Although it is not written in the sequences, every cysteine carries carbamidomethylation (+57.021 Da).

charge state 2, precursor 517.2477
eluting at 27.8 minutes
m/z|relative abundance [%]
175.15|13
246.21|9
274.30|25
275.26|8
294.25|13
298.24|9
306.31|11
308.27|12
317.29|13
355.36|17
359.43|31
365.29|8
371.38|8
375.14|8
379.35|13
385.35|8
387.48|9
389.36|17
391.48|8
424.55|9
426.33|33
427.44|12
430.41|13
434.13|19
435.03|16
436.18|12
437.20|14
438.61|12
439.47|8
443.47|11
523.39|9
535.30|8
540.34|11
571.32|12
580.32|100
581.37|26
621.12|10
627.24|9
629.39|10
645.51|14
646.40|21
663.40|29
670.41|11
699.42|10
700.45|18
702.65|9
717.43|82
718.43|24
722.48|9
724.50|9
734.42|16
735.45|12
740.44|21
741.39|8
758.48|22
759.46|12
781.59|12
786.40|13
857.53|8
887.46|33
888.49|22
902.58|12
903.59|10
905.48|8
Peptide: MGQHGGTAFK, probability 99%
PTMs: none | Monoisotopic mass: 1032.4811 Da | Precursor error: -0.2 ppm | Share of listed intensity explained: 44% | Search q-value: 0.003 | Neutral mass: 1032.481 Da | Order taken from the database: G2-Q3, G6-T7
Peak assignments: y2 = 294.25 | y3 = 365.29 | y5 = 523.39 | y6 = 580.32 | y7 = 717.43 | y7++ = 359.43 | y9 = 902.58 | b3 = 317.29 | b8 = 740.44 | b9 = 887.46 | y7-H2O = 699.42 | b4-NH3 = 437.20 | a4 = 426.33 | y6 isotope = 581.37 | y7 isotope = 718.43 | b8 isotope = 741.39 | b9 isotope = 888.49

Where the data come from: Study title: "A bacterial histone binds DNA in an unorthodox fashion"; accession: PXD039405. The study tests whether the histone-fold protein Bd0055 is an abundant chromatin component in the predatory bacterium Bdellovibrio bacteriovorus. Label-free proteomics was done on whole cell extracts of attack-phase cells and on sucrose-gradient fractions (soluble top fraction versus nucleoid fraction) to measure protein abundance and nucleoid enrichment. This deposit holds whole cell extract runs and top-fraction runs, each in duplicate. The protease used was trypsin. The fragmentation method was CID. Fragment masses are of low resolution, good to about 0.5 m/z.